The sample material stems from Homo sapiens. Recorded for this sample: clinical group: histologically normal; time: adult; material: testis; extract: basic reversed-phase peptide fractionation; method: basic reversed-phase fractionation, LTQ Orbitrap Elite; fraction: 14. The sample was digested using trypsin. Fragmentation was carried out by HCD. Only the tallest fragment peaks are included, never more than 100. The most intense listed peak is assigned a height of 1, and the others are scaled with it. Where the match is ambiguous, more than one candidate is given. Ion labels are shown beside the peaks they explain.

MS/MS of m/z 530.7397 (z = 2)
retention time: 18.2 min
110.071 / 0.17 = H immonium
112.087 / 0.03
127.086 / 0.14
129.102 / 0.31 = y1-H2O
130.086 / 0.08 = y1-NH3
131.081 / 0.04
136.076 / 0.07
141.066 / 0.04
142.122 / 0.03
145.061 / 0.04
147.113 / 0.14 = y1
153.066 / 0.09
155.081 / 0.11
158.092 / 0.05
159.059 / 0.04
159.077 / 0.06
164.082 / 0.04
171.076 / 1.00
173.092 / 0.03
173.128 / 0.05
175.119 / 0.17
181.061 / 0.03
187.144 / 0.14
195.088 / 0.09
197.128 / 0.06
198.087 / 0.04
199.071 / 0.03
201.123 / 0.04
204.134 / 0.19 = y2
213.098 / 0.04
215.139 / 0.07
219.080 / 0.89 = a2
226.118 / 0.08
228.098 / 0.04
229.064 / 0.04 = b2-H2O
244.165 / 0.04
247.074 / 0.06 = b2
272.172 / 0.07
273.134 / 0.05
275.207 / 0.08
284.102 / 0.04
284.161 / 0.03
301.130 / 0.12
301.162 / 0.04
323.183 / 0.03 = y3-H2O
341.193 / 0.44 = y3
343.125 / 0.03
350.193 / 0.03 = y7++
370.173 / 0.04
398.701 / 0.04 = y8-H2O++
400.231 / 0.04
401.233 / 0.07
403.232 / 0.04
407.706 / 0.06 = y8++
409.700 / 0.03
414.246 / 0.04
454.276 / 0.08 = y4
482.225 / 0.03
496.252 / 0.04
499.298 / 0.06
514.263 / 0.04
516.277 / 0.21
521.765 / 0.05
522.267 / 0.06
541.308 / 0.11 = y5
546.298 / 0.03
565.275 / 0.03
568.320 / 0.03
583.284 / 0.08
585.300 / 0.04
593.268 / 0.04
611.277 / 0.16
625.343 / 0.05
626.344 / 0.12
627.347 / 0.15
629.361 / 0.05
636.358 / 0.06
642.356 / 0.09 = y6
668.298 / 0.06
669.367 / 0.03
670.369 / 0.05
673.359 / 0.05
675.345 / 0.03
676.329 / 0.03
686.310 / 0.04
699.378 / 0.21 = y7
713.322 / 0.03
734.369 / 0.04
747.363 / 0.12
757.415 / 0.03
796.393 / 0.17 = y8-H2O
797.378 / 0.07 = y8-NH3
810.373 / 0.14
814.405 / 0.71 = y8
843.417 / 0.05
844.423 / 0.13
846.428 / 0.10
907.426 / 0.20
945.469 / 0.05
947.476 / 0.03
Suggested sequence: DMN(deam)GTSLHGK (99%)
Modifications: deamidation on N3; Theoretical neutral mass: 1059.4655 Da; Mass error: -0.6 ppm; Matched intensity: 39%; Precursor neutral mass: 1059.465 Da